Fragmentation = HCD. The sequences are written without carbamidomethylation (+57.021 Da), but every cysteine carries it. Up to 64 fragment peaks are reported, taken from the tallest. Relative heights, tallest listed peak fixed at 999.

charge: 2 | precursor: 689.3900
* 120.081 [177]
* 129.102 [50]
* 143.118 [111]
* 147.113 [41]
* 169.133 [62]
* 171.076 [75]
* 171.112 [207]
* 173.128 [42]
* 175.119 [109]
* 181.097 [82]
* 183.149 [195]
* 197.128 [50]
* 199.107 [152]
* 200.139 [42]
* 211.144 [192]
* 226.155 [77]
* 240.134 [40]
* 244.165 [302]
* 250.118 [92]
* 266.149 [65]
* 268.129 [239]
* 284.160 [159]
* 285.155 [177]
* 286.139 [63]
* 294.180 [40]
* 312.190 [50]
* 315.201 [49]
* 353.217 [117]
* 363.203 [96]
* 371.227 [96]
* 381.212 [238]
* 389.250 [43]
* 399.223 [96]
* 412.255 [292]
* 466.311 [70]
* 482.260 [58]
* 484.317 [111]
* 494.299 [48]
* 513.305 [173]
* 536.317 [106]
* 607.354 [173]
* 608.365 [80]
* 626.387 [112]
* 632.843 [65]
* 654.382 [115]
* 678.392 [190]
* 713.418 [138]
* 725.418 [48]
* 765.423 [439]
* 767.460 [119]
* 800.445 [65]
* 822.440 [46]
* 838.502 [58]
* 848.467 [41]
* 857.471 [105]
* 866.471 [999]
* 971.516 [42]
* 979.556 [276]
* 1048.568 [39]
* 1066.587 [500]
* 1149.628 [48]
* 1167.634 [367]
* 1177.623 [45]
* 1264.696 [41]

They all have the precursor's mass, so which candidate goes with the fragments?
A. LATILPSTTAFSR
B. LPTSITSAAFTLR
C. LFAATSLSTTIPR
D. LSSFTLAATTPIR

B

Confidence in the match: 0.99
Peak annotations:
175.119 y1
389.250 y3
536.317 y4
607.354 y5
678.392 y6
765.423 y7
866.471 y8
979.556 y9
1066.587 y10
1167.634 y11
1264.696 y12
632.843 y12++
211.144 b2
312.190 b3
399.223 b4
848.467 y8-H2O
1048.568 y10-H2O
1149.628 y11-H2O
294.180 b3-H2O
381.212 b4-H2O
494.299 b5-H2O
971.516 b10-H2O
183.149 a2
371.227 a4
171.112 int(PT-CO)
181.097 int(PT-H2O)
199.107 int(PT)
268.129 int(PTS-H2O)
286.139 int(PTS)
120.081 immonium F